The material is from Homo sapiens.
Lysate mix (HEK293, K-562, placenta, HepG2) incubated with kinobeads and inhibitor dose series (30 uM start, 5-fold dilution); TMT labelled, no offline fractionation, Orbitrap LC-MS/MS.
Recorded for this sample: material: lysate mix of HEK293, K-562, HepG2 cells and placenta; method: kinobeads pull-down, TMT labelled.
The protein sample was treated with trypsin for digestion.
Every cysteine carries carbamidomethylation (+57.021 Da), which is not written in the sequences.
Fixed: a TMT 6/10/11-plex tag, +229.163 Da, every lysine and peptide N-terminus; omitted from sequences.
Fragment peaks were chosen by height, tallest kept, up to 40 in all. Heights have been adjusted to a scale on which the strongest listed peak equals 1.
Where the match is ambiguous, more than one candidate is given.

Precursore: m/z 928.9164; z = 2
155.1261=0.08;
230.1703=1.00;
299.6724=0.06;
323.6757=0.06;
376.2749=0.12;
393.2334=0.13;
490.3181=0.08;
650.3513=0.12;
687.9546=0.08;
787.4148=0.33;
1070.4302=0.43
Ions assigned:
376.2749	y(1)
490.3181	y(2)
650.3513	y(3)
787.4148	y(4)
393.2334	b(1)
1070.4302	b(6)
230.1703	cleaved tag
Ranking:
#1 YCCNQDHCNK (0.99)
Modified residues: only the fixed ones | Formula: C69[13C]8H119N21[15N]2O24S3 | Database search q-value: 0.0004 | From protein: TGF-beta receptor type-1 (TGFBR1, P36897) | Taxon: Homo sapiens | Neutral mass: 1855.818 Da | Cleavage: one end was not made by the enzyme